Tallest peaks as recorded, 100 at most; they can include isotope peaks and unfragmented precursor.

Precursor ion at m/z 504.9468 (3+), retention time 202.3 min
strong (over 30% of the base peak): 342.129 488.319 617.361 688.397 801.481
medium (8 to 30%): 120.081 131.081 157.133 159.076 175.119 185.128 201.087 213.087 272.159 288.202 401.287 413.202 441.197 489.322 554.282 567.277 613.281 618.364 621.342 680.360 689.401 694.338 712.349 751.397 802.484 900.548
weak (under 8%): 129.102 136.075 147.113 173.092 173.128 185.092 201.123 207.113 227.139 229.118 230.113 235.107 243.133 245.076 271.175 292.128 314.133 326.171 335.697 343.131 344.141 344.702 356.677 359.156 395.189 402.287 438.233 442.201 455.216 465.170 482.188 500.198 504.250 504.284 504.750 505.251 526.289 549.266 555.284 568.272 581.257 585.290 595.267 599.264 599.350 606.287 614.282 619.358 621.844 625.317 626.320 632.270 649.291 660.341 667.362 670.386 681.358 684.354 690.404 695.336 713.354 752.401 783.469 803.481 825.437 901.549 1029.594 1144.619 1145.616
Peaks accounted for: {"175.119": "y1", "288.202": "y2", "401.287": "y3", "488.319": "y4", "617.361": "y5", "688.397": "y6", "344.702": "y6 2+", "801.481": "y7", "900.548": "y8", "1029.594": "y9", "1144.619": "y10", "621.342": "y11 2+", "159.076": "b2", "272.159": "b3", "613.281": "b6", "712.349": "b7", "825.437": "b8", "271.175": "y2-NH3", "599.350": "y5-H2O", "670.386": "y6-H2O", "335.697": "y6-H2O 2+", "783.469": "y7-H2O", "595.267": "b6-H2O", "694.338": "b7-H2O", "131.081": "a2", "585.290": "a6", "684.354": "a7", "157.133": "internal AL-CO", "173.092": "internal AE-CO", "173.128": "internal SL-CO", "185.092": "internal PD-CO", "185.128": "internal AL", "201.087": "internal AE", "201.123": "internal SL", "213.087": "internal PD", "229.118": "internal EV", "245.076": "internal DE", "326.171": "internal LPD", "342.129": "internal PDE", "441.197": "internal PDEV", "455.216": "internal LPDE", "554.282": "internal PDEVL", "625.317": "internal PDEVLA", "343.131": "internal PDE isotope", "402.287": "y3 isotope", "442.201": "internal PDEV isotope", "489.322": "y4 isotope", "555.284": "internal PDEVL isotope", "614.282": "b6 isotope", "618.364": "y5 isotope", "621.844": "y11 2+ isotope", "626.320": "internal PDEVLA isotope", "689.401": "y6 isotope", "690.404": "y6 2nd isotope", "695.336": "b7-H2O isotope", "713.354": "b7 isotope", "802.484": "y7 isotope", "803.481": "y7 2nd isotope", "901.549": "y8 isotope", "1145.616": "y10 isotope"}
Best hit: SALPDEVLAESLIR
Probability correct: 99%
Molecular formula: C66H113N17O23; Error: -0.6 ppm; Precursor neutral mass: 1511.819 Da; Order not fixed by the main ion series: S1-A2

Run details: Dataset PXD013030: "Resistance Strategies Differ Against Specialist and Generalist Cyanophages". Sample details: organism: Synechococcus; treatment: uninfected. Protein digestion was performed with trypsin. The fragmentation method was HCD, and the measurements were made on Q Exactive.